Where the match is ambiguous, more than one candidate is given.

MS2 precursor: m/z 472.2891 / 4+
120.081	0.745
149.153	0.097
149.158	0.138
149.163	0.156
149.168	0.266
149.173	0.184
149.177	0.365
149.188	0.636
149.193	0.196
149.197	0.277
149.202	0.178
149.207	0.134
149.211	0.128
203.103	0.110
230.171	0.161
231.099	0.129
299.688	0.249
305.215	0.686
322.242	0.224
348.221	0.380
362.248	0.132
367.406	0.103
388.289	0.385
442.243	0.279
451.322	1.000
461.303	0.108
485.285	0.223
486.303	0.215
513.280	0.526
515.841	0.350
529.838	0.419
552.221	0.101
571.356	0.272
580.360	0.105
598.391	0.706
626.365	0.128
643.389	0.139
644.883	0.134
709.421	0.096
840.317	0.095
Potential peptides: {"AVRDALK[TMTpro]TEFK[TMTpro]": 0.99}
Elemental formula: C73[13C]14H146N18[15N]4O23
Calculated mass: 1885.1282 Da
Mass error: -0.5 ppm
Intensity explained: 51%
Bond coverage: 7 of 10
Source protein: ATP synthase F(1) complex subunit epsilon, mitochondrial (Atp5f1e, P56382)
Matched peaks: 451.322 = y1, 120.081 = immonium F, 598.391 = y2, 305.215 = intact tag, 513.280 = b5, 529.838 = b7(2+), 442.243 = b4, 571.356 = b8-H2O(2+), 485.285 = a5, 644.883 = b9(2+), 231.099 = internal TE, 626.365 = b6, 203.103 = internal TE-CO, 580.360 = b8(2+), 709.421 = y3-H2O

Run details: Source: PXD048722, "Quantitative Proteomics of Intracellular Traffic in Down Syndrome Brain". The sample was obtained from Mus musculus. The sample: strain: Ts65Dn x B6C3F1 offspring; material: cerebral cortex synaptic fraction; extract: Triton-insoluble synaptic fraction. Digestion of the proteins employed trypsin. For these measurements the instrument was Orbitrap Fusion.